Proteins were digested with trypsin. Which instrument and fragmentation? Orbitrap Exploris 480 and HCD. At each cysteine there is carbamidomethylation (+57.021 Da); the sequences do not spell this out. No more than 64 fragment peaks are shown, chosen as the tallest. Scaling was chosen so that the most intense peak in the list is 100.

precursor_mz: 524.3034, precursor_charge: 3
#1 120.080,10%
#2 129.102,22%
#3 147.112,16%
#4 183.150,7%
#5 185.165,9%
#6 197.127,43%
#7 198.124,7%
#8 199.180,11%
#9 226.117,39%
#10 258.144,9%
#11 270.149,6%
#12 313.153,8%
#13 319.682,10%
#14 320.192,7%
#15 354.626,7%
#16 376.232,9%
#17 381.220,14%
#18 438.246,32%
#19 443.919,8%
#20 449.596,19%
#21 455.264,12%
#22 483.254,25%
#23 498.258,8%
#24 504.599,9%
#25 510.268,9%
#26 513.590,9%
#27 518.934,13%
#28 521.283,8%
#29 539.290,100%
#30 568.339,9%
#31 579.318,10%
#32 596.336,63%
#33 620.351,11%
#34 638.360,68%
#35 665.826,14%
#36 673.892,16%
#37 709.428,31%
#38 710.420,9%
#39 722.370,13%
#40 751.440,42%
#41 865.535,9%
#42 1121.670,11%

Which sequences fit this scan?
- (-17.03)-QLPQSGLLLVTGPHK (0.99)

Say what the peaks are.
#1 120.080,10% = ?
#2 129.102,22% = y1-H2O
#3 147.112,16% = y1
#4 183.150,7% = ?
#5 185.165,9% = ?
#6 197.127,43% = a2
#7 198.124,7% = int PQ-CO
#8 199.180,11% = ?
#9 226.117,39% = int PQ
#10 258.144,9% = int SGL
#11 270.149,6% = y5++
#12 313.153,8% = ?
#13 319.682,10% = y6++
#14 320.192,7% = ?
#15 354.626,7% = ?
#16 376.232,9% = y7++
#17 381.220,14% = y3
#18 438.246,32% = y4
#19 443.919,8% = ?
#20 449.596,19% = y13+++
#21 455.264,12% = ?
#22 483.254,25% = int PQSGL
#23 498.258,8% = ?
#24 504.599,9% = ?
#25 510.268,9% = ?
#26 513.590,9% = ?
#27 518.934,13% = ?
#28 521.283,8% = y5-H2O
#29 539.290,100% = y5
#30 568.339,9% = ?
#31 579.318,10% = ?
#32 596.336,63% = int PQSGLL
#33 620.351,11% = y6-H2O
#34 638.360,68% = y6
#35 665.826,14% = ?
#36 673.892,16% = y13++
#37 709.428,31% = ?
#38 710.420,9% = ?
#39 722.370,13% = ?
#40 751.440,42% = y7
#41 865.535,9% = ?
#42 1121.670,11% = y11